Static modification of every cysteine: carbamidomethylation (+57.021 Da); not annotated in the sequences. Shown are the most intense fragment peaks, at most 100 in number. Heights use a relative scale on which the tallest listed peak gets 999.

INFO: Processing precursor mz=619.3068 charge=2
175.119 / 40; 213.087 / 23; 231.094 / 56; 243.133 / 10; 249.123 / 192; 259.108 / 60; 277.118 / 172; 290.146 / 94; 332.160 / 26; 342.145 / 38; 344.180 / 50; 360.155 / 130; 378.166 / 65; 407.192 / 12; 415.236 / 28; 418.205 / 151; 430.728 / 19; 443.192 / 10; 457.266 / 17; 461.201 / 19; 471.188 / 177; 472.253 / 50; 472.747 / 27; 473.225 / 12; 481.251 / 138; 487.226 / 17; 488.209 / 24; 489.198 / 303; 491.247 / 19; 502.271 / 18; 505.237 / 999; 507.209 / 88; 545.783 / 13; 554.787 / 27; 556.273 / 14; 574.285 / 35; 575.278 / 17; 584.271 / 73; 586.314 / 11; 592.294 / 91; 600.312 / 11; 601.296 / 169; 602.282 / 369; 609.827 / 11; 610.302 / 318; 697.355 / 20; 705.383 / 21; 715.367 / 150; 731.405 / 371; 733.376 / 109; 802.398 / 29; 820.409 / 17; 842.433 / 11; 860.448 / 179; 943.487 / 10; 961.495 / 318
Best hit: EFTELLSQDR
Confidence in the match: 99%
Other candidates: none close
Molecular formula: C53H84N14O20; Precursor mass error: +0.3 ppm; Share of listed intensity explained: 86%; Bond coverage: 8 of 9; Measured neutral mass: 1236.599 Da
Assigned peaks: 175.119 is y1, 243.133 is EL internal, 249.123 is a2, 259.108 is b2-H2O, 277.118 is b2, 290.146 is y2, 344.180 is TEL internal, 360.155 is b3-H2O, 378.166 is b3, 418.205 is y3, 430.728 is y7++, 457.266 is TELL internal, 481.251 is y8++, 487.226 is y4-H2O, 488.209 is y4-NH3, 489.198 is b4-H2O, 491.247 is FTEL internal, 505.237 is y4, 507.209 is b4, 545.783 is y9-H2O++, 554.787 is y9++, 600.312 is y5-H2O, 601.296 is y5-NH3, 602.282 is b5-H2O, 610.302 is prec-H2O++, 705.383 is a6, 715.367 is b6-H2O, 731.405 is y6, 733.376 is b6, 802.398 is b7-H2O, 820.409 is b7, 842.433 is y7-H2O, 860.448 is y7, 943.487 is y8-H2O, 961.495 is y8

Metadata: Recorded for this sample: run type: standard. Fragmented by HCD. No biological sample was used; the peptides were synthesised.